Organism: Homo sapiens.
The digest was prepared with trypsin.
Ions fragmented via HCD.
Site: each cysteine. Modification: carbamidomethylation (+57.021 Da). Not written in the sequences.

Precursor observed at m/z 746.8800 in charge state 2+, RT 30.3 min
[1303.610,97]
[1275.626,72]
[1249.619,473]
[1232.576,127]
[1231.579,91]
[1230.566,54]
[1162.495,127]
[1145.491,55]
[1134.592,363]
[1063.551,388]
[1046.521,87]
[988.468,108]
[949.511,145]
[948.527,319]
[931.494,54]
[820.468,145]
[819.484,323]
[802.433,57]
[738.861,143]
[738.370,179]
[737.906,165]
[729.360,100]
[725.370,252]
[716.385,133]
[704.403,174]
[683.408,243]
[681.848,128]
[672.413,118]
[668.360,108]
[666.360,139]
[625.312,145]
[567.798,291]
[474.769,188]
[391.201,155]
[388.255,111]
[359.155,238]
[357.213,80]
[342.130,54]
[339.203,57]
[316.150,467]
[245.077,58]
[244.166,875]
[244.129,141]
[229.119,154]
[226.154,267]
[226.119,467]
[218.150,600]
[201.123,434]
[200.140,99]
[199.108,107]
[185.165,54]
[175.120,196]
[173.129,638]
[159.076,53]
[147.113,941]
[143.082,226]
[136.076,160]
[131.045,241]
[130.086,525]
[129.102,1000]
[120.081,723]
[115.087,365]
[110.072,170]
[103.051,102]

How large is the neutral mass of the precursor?
It comes to 1491.745 Da, via (m/z − 1.00728) × 2.

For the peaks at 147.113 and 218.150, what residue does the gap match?
The two peaks differ by 71.037; this matches alanine (A), residue mass 71.037.

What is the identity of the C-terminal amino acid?
That is lysine (K).

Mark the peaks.
147.113	y1+
218.150	y2+
388.255	y4+
672.413	y6+
819.484	y7+
948.527	y8+
474.769	y8++
1063.551	y9+
1134.592	y10+
567.798	y10++
1249.619	y11+
625.312	y11++
681.848	y12++
131.045	b1+
244.129	b2+
359.155	b3+
129.102	y1-H2O+
130.086	y1-NH3+
200.140	y2-H2O+
201.123	y2-NH3+
931.494	y8-NH3+
1046.521	y9-NH3+
226.119	b2-H2O+
1145.491	b10-NH3+
103.051	a1+
229.119	internal-LD
245.077	internal-DE
120.081	imm F

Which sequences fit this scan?
(+43.01)-SLDADEFRQGLAK
Probability: 90%

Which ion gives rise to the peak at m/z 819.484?
The m/z 819.484 peak is y7+, meaning the last 7 residues (FRQGLAK), charge 1+.

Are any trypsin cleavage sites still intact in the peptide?
After R8; 1 in total.

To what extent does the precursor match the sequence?
The deviation from the calculated m/z of 746.8732 is +9.2 ppm.